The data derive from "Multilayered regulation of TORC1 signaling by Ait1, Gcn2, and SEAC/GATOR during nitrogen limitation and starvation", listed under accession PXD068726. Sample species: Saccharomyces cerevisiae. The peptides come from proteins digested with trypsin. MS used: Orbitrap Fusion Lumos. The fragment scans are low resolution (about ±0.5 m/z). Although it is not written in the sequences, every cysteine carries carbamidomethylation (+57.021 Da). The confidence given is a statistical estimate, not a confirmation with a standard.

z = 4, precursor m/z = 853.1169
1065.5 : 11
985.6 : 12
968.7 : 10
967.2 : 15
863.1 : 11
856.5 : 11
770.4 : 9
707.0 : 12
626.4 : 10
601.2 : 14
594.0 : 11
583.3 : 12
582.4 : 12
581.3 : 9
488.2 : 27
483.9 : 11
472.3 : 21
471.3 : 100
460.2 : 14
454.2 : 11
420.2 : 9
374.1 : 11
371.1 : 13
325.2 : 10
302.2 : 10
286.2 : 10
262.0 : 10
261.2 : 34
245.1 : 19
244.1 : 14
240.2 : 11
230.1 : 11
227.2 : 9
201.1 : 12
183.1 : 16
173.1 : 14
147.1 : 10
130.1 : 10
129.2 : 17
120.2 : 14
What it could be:
1. ISDEGVAEDEFDKDGDVDNFEES[+79.9663]STQPINK - uncertain
2. ISDEGVAEDEFDKDGDVDNFEESS[+79.9663]TQPINK - outside chance
3. ISDEGVAEDEFDKDGDVDNFEESST[+79.9663]QPINK - outside chance
Source protein: Chitin synthase 3 (CHS3, P29465)
Protein positions: 124-153
Protein's organism: Saccharomyces cerevisiae
Observed mass: 3408.438 Da
Fragment annotation, taking the likeliest candidate: y1-H2O+ at 129.2, y1+ at 147.1, a2+ at 173.1, b2-H2O+ at 183.1, b2+ at 201.1, y2-NH3+ at 244.1, y2+ at 261.2, y3+ at 374.1, y4-NH3+ at 454.2, y4+ at 471.3, y4+ 13C at 472.3, y5-H2O+ at 581.3, b6-H2O+ at 583.3, b6+ at 601.2, y7-NH3+ at 770.4, y8-H3PO4+ at 856.5, y9-H2O+ at 1065.5